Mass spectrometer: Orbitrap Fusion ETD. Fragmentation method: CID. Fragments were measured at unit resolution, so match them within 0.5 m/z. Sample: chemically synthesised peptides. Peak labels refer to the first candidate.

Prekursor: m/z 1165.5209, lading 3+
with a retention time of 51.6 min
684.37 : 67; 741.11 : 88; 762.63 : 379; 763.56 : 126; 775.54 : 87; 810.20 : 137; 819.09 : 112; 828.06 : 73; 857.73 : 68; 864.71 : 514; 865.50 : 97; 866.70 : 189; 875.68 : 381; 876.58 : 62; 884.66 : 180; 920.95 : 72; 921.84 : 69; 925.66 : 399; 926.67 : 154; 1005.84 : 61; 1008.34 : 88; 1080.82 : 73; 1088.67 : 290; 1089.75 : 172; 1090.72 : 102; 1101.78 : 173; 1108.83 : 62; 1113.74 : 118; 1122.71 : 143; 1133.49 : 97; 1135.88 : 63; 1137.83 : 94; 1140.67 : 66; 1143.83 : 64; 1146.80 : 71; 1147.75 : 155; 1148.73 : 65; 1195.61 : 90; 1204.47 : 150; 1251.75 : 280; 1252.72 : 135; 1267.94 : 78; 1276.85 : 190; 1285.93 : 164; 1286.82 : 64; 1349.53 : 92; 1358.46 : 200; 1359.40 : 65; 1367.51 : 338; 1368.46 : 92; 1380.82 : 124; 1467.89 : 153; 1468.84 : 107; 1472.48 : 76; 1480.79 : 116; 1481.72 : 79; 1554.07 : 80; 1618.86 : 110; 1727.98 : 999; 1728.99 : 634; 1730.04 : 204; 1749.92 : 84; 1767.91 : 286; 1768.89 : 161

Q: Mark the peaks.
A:
762.63 → y6
925.66 → y7
1088.67 → y8
1251.75 → y9
1380.82 → y10
1467.89 → y11
1727.98 → y13
864.71 → y13^2
1008.34 → y16^2
684.37 → b12^2
1480.79 → b13
741.11 → b13^2
828.06 → b15^2
1767.91 → b16
884.66 → b16^2
1122.71 → b20^2
1285.93 → b22^2
1472.48 → b25^2
775.54 → b14-H2O^2
819.09 → b15-H2O^2
875.68 → b16-H2O^2
1113.74 → b20-H2O^2
1276.85 → b22-H2O^2
1204.47 → b21^2 or b11
1367.51 → b23^2 or b12
763.56 → y6 M+1
926.67 → y7 M+1
1089.75 → y8 M+1
1252.72 → y9 M+1
1468.84 → y11 M+1
1481.72 → b13 M+1
1728.99 → y13 M+1
1768.89 → b16 M+1

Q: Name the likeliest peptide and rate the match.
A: TASQHC[Carbamidomethyl]GSEMDYLSSLPYSEYYYPIYEIK
Conf.: 0.99

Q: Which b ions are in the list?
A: b12, b13, b15, b16, b20, b22 and b25.

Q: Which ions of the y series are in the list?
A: y6, y7, y8, y9, y10, y11, y13 and y16.